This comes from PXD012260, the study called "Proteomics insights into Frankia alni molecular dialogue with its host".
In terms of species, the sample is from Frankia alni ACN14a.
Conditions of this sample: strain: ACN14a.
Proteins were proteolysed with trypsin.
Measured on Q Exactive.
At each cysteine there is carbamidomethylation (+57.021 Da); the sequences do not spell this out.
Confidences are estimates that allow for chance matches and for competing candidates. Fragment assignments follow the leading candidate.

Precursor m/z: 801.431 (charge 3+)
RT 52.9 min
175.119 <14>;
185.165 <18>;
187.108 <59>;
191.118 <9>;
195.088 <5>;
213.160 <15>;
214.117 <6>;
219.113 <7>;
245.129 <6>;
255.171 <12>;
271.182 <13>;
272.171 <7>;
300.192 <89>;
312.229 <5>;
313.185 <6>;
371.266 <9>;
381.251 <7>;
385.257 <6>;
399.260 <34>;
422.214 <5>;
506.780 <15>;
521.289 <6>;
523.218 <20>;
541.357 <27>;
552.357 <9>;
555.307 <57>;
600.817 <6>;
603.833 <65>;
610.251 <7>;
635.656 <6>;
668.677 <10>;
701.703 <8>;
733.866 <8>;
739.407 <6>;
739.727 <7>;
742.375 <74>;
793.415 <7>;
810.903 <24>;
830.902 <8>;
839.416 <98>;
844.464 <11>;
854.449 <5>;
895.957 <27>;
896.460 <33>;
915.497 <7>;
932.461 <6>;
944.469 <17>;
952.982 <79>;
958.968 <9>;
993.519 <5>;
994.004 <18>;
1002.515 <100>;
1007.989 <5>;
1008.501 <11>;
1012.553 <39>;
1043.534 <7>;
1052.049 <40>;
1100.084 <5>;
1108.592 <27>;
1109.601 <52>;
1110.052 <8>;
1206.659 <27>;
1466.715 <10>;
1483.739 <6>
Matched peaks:
175.12 y_1+ +R
272.17 y_2+ +P
385.26 y_3+ +L
541.36 y_4+ +R
271.18 y_4++
600.82 y_9++
1483.74 y_12+ +PGE
742.38 y_12++
810.90 y_13++ +H
839.42 y_14++ +G
895.96 y_15++ +I
952.98 y_16++ +N
1002.52 y_17++ +V
1052.05 y_18++ +V
701.70 y_18+++
1108.59 y_19++ +L
187.11 b_2+ +SV
300.19 b_3+ +L
399.26 b_4+ +V
1466.72 y_12-NH3+
733.87 y_12-NH3++
830.90 y_14-NH3++
944.47 y_16-NH3++
994.00 y_17-NH3++
1043.53 y_18-NH3++
1100.08 y_19-NH3++
381.25 b_4-H2O+
371.27 a_4+
185.17 int VL-CO
195.09 int GH
213.16 int VL
214.12 int VN
312.23 int VLV
313.19 int VVN
422.21 int NIGH
896.46 y_15++ 13C
Peptide: SVLVVNIGHPGENPWFDRLPR
Certainty: 99%
Intensity explained: 68%
Backbone bonds with an ion: 13 of 20
Taxon: Frankia alni
Order not fixed by the main ion series: S1-V2, P10-E12, N13-D17